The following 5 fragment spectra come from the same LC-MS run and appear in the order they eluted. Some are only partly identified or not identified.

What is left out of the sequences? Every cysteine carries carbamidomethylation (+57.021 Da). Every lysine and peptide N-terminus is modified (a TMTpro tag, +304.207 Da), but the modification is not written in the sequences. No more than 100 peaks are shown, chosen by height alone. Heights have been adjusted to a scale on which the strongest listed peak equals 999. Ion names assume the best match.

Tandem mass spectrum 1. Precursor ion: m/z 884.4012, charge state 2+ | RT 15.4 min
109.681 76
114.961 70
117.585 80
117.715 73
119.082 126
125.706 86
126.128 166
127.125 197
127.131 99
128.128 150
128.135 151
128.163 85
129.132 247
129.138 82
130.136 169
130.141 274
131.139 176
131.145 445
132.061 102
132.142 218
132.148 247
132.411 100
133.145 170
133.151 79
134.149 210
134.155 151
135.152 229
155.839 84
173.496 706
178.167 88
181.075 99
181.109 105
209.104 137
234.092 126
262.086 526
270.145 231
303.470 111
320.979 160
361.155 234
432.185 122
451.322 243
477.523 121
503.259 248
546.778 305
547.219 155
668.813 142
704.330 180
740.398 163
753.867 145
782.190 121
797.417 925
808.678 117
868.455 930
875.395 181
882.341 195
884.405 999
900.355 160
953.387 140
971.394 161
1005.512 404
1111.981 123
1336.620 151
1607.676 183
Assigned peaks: no assignments
Assignment: no confident match
Measured neutral mass: 1766.788 Da

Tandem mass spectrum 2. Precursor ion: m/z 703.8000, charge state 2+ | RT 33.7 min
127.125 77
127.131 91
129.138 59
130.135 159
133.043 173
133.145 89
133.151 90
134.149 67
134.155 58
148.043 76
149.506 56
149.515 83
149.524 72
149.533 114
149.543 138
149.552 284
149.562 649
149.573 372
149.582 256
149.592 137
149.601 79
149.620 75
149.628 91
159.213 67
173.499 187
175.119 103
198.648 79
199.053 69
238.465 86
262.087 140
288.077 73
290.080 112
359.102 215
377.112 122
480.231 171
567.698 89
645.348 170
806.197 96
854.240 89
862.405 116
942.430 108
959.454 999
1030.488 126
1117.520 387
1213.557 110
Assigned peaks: no assignments
Assignment: no peptide assigned
Measured neutral mass: 1405.585 Da

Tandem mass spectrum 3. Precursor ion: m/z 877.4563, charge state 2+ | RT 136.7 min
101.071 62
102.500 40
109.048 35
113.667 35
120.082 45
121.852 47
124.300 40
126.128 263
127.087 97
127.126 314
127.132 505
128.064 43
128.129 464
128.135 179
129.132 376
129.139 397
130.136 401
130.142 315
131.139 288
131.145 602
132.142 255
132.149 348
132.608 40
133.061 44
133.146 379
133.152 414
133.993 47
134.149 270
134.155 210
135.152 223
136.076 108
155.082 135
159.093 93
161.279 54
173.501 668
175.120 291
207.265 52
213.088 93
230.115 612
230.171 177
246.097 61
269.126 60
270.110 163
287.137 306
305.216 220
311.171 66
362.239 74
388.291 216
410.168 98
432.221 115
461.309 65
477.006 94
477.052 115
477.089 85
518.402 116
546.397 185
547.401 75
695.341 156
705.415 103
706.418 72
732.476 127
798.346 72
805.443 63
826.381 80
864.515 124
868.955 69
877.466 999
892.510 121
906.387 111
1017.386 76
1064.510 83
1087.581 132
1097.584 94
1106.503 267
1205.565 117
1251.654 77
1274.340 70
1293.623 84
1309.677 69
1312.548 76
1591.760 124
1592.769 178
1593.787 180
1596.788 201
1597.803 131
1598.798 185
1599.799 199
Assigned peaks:
877.466 p^2
131.145 tag reporter
127.132 tag reporter
128.129 tag reporter
133.152 tag reporter
130.136 tag reporter
129.139 tag reporter
133.146 tag reporter
129.132 tag reporter
132.149 tag reporter
130.142 tag reporter
127.126 tag reporter
287.137 y2-NH3
175.120 y1
131.139 tag reporter
134.149 tag reporter
126.128 tag reporter
132.142 tag reporter
135.152 tag reporter
305.216 tag ion
134.155 tag reporter
128.135 tag reporter
1087.581 b7
136.076 immonium Y
1293.623 y10
1064.510 y8
362.239 b1
868.955 p-NH3^2
461.309 b2
101.071 immonium Q
Assignment: GVTQYYAYVTER 65%
Measured neutral mass: 1752.898 Da

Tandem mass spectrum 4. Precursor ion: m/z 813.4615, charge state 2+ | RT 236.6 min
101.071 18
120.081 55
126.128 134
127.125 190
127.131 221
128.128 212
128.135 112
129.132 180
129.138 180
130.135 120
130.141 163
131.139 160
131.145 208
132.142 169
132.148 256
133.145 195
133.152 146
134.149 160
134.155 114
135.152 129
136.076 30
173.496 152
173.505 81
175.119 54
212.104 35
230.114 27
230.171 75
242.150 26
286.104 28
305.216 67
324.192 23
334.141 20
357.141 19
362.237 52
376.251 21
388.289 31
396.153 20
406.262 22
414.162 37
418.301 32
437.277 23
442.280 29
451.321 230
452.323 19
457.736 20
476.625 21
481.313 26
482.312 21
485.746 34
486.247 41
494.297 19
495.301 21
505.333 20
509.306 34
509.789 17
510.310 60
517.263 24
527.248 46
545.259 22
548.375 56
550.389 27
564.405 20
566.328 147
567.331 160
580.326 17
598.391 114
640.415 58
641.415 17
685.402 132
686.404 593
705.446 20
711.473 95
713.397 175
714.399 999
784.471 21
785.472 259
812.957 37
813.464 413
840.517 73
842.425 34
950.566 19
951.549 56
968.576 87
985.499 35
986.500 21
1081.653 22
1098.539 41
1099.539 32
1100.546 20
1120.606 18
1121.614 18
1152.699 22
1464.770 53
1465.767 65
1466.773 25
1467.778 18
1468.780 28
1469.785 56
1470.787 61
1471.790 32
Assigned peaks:
813.464 p^2
132.148 tag reporter
451.321 y1
127.131 tag reporter
128.128 tag reporter
131.145 tag reporter
133.145 tag reporter
127.125 tag reporter
129.138 tag reporter
129.132 tag reporter
132.142 tag reporter
130.141 tag reporter
134.149 tag reporter
131.139 tag reporter
133.152 tag reporter
126.128 tag reporter
135.152 tag reporter
130.135 tag reporter
134.155 tag reporter
128.135 tag reporter
711.473 y3
968.576 y5
840.517 y4
305.216 tag ion
951.549 y5-NH3
120.081 immonium F
564.405 y2
452.323 y1 13C
950.566 y5-H2O
101.071 immonium Q
Assignment: HTDQEFLK 90%
Modified residues: only the fixed ones | Intensity explained: 47% | Backbone bonds with an ion: 5 of 7 | Measured neutral mass: 1624.908 Da

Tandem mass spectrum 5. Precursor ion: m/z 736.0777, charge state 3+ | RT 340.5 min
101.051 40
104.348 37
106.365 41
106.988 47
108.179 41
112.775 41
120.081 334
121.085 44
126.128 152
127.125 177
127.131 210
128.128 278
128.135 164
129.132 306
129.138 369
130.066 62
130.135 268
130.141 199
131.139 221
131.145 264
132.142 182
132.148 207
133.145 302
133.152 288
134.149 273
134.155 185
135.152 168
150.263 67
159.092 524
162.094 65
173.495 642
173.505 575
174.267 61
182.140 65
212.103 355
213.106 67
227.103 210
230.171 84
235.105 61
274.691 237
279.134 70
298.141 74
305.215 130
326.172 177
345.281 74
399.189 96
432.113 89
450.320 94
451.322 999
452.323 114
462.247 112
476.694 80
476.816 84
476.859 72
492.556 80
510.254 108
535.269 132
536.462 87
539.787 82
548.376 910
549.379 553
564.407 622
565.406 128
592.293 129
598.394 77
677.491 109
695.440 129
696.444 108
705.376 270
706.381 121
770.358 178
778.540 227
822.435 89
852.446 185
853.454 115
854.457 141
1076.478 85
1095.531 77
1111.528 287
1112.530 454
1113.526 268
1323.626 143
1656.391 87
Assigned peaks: no assignments
Assignment: no reliable match
Measured neutral mass: 2205.211 Da

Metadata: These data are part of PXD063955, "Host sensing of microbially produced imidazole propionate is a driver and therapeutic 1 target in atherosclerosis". Source organism: Mus musculus. Proteins were subjected to digestion with trypsin. The measurements used Orbitrap Fusion as the mass spectrometer and HCD for fragmentation.